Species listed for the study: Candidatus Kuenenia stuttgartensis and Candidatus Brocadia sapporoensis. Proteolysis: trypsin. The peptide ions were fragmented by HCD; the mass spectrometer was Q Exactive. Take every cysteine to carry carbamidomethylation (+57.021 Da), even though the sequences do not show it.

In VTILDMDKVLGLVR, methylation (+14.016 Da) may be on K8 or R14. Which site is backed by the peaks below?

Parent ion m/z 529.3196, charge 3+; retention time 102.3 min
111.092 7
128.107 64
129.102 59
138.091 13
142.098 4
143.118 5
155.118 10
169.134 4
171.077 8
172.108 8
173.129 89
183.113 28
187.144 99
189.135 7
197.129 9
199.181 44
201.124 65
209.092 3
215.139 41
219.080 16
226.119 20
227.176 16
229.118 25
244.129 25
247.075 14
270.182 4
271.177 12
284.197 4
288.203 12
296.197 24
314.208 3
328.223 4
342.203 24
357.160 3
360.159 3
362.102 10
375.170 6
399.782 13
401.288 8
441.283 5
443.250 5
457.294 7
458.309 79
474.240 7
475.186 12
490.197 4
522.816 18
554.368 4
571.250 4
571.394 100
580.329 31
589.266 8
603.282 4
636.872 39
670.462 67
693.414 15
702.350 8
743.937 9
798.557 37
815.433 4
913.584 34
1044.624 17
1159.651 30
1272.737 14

It is R14, and not K8, that fits y4 at 458.309, y5 at 571.394 and y6 at 670.462. VTILDMDKVLGLVR(+14.02), modified at R14.

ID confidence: strong
Assignments: y1-NH3 at 172.11 | a2 at 173.13 | b2-H2O at 183.11 | int TI-CO at 187.14 | y1 at 189.14 | int TI-H2O at 197.13 | int IL-CO at 199.18 | b2 at 201.12 | int TI at 215.14 | int DM-CO at 219.08 | int IL at 227.18 | int LD at 229.12 | int DK at 244.13 | int DM at 247.08 | int VLG at 270.18 | y2-NH3 at 271.18 | int LGL at 284.20 | y2 at 288.20 | b3-H2O at 296.20 | b3 at 314.21 | int TIL at 328.22 | int ILD at 342.20 | int LDM at 360.16 | int DMD at 362.10 | int MDK at 375.17 | y7++ at 399.78 | y3 at 401.29 | y4-NH3 at 441.28 | int TILD at 443.25 | y8++ at 457.29 | y4 at 458.31 | int MDKV at 474.24 | int LDMD at 475.19 | int DMDK at 490.20 | y9++ at 522.82 | y5-NH3 at 554.37 | y5 at 571.39 | y10++ at 580.33 | y11++ at 636.87 | y6 at 670.46 | y12++ at 693.41 | y13++ at 743.94 | y7 at 798.56 | y8 at 913.58 | y9 at 1044.62 | y10 at 1159.65 | y11 at 1272.74